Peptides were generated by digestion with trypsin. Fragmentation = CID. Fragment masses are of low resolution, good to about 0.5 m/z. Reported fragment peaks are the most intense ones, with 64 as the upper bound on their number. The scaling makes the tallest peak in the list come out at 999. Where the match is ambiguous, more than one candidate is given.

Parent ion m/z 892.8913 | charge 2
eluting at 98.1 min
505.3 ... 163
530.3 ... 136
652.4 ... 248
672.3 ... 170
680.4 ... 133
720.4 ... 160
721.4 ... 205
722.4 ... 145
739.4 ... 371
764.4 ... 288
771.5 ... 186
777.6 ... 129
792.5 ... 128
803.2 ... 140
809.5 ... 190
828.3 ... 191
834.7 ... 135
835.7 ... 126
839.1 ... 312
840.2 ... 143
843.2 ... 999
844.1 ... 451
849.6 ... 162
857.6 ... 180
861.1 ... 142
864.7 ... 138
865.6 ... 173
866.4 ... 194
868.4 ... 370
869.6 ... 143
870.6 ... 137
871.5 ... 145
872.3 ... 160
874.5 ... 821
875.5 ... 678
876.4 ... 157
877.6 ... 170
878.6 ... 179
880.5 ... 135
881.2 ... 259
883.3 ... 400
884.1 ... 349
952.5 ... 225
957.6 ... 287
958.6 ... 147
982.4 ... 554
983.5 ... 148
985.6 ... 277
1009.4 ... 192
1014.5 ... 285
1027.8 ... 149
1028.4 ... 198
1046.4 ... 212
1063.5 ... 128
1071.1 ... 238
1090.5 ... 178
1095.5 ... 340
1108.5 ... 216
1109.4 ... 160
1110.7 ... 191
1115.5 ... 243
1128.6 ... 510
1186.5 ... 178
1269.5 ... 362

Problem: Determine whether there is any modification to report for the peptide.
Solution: Yes, this peptide carries propionamide on C5.

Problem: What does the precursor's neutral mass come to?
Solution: The neutral mass is 1783.768 Da, from (m/z − 1.00728) × 2.

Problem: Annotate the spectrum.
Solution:
* 505.3 = y4
* 652.4 = y5 +F
* 739.4 = y6 +S
* 868.4 = y7 +E
* 982.4 = y8 +N
* 1095.5 = y9 +L
* 1269.5 = y10 +C(pam)
* 828.3 = y13^2+ +EEQ
* 803.2 = b6
* 1046.4 = b8 +NE
* 672.3 = b5-H2O
* 1028.4 = b8-H2O
* 1115.5 = b9-H2O
* 983.5 = y8 iso1

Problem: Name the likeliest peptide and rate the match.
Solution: EEEQC(pam)LNESFMNLK
Probability: 90%
Competing matches: none

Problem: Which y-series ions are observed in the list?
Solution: y4, y5, y6, y7, y8, y9, y10 and y13.

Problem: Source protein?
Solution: BAI1-associated protein 3 (CGI_10020917, K1PNI3), residues 445 to 458 (not unique: other genes encoding it, 1).

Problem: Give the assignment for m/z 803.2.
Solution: Assignment for m/z 803.2: b6, i.e. the first 6 residues (EEEQCL), charge 1+.

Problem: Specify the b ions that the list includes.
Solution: b6 and b8.